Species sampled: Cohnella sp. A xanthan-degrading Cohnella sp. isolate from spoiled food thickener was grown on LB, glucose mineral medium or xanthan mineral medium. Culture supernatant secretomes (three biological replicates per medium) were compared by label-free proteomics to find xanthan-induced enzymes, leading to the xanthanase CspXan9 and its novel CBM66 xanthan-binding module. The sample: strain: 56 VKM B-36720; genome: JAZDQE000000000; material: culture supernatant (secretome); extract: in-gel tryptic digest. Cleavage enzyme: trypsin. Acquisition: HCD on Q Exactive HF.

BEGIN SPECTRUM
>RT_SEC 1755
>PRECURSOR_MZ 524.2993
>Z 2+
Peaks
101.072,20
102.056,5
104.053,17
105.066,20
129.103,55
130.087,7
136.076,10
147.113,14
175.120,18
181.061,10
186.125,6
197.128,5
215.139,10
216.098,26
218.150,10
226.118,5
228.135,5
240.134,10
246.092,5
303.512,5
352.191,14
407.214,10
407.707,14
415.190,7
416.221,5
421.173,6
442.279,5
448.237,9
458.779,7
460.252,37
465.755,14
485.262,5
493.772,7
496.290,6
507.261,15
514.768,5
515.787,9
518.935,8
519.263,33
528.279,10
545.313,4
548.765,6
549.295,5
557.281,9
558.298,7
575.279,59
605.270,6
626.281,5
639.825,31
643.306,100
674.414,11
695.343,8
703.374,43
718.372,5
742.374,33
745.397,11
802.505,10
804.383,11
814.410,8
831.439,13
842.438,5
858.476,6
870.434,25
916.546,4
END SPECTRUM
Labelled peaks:
102.056 Imm-E
104.053 Imm-M
129.103 y1-H2O+
130.087 y1-NH3+
147.113 y1+
218.150 y2+
246.092 b2+
407.214 b7-NH3++
458.779 y8++
515.787 prec-NH3++
674.414 y6+
802.505 y7+
916.546 y8+
Hits:
  MNKTELIAK	90%
Modified residues: none; Chemical formula: C45H82N12O14S; Theoretical neutral mass: 1046.5794 Da; Intensity explained: 18%; Order taken from the database: T4-I7